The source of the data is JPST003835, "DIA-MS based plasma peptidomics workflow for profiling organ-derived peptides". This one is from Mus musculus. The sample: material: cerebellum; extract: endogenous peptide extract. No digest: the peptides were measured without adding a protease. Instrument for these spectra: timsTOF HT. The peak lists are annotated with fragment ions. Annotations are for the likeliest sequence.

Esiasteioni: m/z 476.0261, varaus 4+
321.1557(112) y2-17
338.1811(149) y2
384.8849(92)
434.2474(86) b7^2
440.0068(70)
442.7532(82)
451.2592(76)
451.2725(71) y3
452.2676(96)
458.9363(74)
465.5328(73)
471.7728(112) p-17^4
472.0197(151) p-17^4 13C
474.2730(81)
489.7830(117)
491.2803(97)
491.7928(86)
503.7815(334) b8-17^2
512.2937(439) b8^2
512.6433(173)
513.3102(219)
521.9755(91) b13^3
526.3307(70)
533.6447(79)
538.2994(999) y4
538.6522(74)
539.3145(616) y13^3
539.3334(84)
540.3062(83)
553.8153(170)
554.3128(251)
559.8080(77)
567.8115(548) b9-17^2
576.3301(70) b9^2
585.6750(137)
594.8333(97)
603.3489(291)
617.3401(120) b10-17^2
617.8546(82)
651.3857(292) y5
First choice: [+42.0106]-SRPSRLQRQVLSLYR
Posterior probability: 99%
Could also be: none in contention
Modified residues: acetylation on the N-terminus | Chemical formula: C82H141N29O23 | Monoisotopic mass: 1900.0755 Da | Precursor mass error: -0.1 ppm | Intensity explained: 60% | Bonds covered: 8 of 14 | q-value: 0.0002 | Observed mass: 1900.075 Da | Residues the ladder does not order: S1-R2, P3-Q7, Y14-R15